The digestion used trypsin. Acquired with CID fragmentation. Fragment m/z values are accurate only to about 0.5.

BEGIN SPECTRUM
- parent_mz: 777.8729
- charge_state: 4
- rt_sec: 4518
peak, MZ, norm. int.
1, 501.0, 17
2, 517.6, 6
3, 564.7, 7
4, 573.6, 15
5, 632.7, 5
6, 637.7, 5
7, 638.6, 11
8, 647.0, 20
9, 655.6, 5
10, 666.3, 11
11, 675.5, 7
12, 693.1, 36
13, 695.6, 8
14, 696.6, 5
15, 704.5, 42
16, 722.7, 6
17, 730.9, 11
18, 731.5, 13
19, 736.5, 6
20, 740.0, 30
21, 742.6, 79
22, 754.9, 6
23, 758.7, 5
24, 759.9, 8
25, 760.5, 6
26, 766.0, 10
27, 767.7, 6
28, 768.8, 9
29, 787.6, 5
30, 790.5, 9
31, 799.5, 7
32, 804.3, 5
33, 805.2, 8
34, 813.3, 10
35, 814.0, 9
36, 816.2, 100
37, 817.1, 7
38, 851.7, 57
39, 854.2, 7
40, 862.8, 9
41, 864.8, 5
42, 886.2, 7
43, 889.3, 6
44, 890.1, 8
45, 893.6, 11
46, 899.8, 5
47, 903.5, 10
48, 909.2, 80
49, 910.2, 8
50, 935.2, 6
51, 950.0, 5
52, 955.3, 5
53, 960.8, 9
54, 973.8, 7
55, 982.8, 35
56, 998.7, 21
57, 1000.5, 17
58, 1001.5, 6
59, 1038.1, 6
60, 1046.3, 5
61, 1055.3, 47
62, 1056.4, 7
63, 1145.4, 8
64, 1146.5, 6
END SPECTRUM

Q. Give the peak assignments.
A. 675.5: y6, 790.5: y7, 903.5: y8, 1000.5: y9, 501.0: y9^2, 693.1: y12^2, 742.6: y13^2, 816.2: y14^2, 851.7: y15^2, 909.2: y16^2, 982.8: y17^2, 787.6: b6, 1145.4: b9, 573.6: b9^2, 647.0: b10^2, 704.5: b11^2, 740.0: b12^2, 813.3: b13^2, 862.8: b14^2, 998.7: b16^2, 666.3: b16^3, 1055.3: b17^2, 893.6: b22^3, 1001.5: y9 isotope, 1146.5: b9 isotope

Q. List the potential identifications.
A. FNFHLQDDQFDAFVDRLPLDEDGNIK, 0.99

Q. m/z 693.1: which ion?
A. m/z 693.1 = y12^2; the last 12 residues (DRLPLDEDGNIK), charge 2+.

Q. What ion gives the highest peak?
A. m/z 816.2 is identified as y14^2, representing the last 14 residues (FVDRLPLDEDGNIK), charge 2+.

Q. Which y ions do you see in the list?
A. y6, y7, y8, y9, y12, y13, y14, y15, y16 and y17.

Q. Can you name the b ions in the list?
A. b6, b9, b10, b11, b12, b13, b14, b16, b17 and b22.